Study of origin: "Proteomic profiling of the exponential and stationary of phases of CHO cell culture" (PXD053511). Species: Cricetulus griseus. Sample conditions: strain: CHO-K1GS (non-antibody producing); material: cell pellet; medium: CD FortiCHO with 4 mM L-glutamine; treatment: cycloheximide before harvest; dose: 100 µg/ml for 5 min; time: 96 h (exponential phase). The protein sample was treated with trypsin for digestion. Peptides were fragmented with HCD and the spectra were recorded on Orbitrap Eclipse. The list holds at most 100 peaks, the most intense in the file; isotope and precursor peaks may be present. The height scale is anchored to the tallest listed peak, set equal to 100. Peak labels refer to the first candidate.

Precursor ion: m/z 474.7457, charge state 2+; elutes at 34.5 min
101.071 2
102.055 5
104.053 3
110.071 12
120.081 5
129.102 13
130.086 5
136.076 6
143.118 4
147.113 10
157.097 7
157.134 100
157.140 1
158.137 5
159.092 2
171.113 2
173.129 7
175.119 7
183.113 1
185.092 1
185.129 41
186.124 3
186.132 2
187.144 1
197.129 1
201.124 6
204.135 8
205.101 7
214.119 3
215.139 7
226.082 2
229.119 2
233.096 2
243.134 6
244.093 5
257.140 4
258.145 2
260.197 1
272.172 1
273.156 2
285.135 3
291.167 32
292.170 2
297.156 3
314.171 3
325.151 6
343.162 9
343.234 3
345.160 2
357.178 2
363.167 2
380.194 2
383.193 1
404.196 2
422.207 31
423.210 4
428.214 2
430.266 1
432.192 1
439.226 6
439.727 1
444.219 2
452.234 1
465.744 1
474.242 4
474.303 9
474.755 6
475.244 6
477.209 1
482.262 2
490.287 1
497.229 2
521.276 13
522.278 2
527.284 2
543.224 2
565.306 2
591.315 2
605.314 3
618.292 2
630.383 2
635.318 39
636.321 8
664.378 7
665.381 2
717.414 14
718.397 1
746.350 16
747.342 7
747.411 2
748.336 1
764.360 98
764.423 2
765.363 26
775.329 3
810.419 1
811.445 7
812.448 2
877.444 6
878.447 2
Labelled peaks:
157.134,a2
764.360,y7
185.129,b2
635.318,y6
291.167,y3
422.207,y4
765.363,y7 isotope
746.350,y7-H2O
129.102,y1-H2O
521.276,y5
147.113,y1
343.162,internal ENV
636.321,y6 isotope
204.135,y2
215.139,internal LE-CO
747.342,y7-NH3
325.151,internal ENV-H2O
243.134,internal LE
439.226,y8++
877.444,y8
158.137,a2 isotope
244.093,internal EN
130.086,y1-NH3
102.055,immonium E
423.210,y4 isotope
186.124,y2-H2O
214.119,internal NV
314.171,b3
104.053,immonium M
292.170,y3 isotope
404.196,y4-H2O
186.132,b2 isotope
618.292,y6-NH3
527.284,b5
226.082,internal EN-H2O
428.214,b4
878.447,y8 isotope
522.278,y5 isotope
357.178,internal LEN
273.156,y3-H2O
345.160,internal NVM
439.727,y8++ isotope
465.744,precursor-H2O++
432.192,internal NVMS
Putative peptide: ALENVMSGK
Estimated confidence: high, 99%
Also possible: nothing close
Formula: C39H69N11O14S
Precursor error: +2.3 ppm
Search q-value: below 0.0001
Order taken from the database: none